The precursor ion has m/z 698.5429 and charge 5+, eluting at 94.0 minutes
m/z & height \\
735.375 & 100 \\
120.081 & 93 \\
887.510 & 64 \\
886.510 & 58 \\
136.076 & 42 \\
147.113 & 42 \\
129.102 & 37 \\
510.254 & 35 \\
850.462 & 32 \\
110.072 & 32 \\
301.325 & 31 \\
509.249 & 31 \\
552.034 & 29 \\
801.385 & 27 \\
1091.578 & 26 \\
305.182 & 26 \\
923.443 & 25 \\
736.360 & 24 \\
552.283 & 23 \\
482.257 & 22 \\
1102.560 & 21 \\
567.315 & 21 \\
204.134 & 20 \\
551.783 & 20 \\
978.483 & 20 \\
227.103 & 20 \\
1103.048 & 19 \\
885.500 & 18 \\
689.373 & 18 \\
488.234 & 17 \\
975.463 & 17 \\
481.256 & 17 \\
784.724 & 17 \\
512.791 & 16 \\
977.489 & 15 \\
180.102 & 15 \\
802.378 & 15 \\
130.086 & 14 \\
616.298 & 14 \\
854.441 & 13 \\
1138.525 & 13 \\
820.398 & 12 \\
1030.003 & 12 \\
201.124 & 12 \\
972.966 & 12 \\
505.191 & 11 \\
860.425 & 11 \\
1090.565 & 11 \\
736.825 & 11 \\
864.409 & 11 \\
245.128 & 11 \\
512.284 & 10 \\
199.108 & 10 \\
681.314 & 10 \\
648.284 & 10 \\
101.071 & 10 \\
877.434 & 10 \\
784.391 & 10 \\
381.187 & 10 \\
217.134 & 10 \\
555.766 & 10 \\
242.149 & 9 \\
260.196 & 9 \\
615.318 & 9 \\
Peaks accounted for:
147.11: y1 +K
260.20: y2 +L
850.46: y15++
567.32: y15+++
1102.56: y19++
735.38: y19+++
784.39: y20+++ +F
648.28: b5
381.19: b6++ +L
860.43: b7 +V
975.46: b8 +D
488.23: b8++
1138.53: b9 +Y
129.10: y1-H2O
130.09: y1-NH3
505.19: int(PEYD)
101.07: imm Q
110.07: imm H
120.08: imm F
136.08: imm Y
784.72: y20+++ M+1
Best hit: IM(+15.99)YSHLVDYFPEYDGPQRDAQAAREFILK
How sure: fairly confident
Intensity explained: 41% | Backbone bonds with an ion: 9 of 28 | Taxon: Mus musculus | Measured neutral mass: 3487.678 Da | Residues whose order the peaks leave open: I1-H5, P11-D14, G15-I27

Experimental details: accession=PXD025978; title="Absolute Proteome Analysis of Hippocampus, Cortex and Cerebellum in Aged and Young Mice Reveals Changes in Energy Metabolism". Organism of origin: Mus musculus. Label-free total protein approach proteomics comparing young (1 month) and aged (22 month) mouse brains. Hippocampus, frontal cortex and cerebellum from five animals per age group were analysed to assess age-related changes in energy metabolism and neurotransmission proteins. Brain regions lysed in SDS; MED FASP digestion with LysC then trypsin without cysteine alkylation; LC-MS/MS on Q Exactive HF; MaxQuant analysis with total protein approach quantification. The digestion used trypsin. The instrument in this experiment was Q Exactive HF; ions were fragmented by HCD.